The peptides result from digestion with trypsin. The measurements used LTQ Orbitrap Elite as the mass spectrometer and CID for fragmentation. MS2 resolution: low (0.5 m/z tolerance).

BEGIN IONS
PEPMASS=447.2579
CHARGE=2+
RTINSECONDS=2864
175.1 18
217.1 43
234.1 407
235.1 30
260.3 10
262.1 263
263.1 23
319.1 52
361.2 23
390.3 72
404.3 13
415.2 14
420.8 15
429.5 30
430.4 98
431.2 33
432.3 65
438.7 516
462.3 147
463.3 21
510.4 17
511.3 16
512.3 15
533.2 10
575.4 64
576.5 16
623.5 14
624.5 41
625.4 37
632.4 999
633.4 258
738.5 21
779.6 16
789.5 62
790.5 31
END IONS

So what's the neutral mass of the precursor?
Neutral mass = 2 × (m/z − 1.00728) = 892.501 Da.

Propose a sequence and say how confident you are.
NFGITTLK
Chance of being right: 99%

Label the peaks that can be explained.
- a2, 234.1
- b2, 262.1
- b3, 319.1
- y3, 361.2
- y7 2+, 390.3
- b4, 432.3
- prec-H2O 2+, 438.7
- y4, 462.3
- y4 isotope, 463.3
- y5, 575.4
- y5 isotope, 576.5
- y6, 632.4
- y6 isotope, 633.4